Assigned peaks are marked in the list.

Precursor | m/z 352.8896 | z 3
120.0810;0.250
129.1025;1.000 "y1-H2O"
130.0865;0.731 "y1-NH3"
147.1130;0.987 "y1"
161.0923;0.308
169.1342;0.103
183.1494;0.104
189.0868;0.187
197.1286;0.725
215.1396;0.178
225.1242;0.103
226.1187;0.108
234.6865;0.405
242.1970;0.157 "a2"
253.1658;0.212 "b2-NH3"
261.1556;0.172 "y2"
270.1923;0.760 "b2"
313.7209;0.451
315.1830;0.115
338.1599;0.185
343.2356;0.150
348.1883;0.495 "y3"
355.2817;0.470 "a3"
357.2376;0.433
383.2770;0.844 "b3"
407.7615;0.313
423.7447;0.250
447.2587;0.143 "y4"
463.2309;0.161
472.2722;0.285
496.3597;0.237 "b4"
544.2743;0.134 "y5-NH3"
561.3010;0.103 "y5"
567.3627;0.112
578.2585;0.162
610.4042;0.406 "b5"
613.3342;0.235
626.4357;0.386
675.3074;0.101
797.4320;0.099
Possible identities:
- LRILNVSNK, probability 0.99
PTMs: none
Molecular formula: C46H85N15O13
Calculated monoisotopic mass: 1055.6451 Da
Explained intensity: 54%
Source protein: Serine/threonine-protein kinase WNK1 (Wnk1, P83741)
Species: Mus musculus
Measured neutral mass: 1055.647 Da

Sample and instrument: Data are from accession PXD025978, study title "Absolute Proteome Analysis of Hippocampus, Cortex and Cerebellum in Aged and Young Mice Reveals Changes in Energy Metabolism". The sample was prepared from Mus musculus. The sample was digested using trypsin. How were the spectra acquired? On Q Exactive HF, using HCD.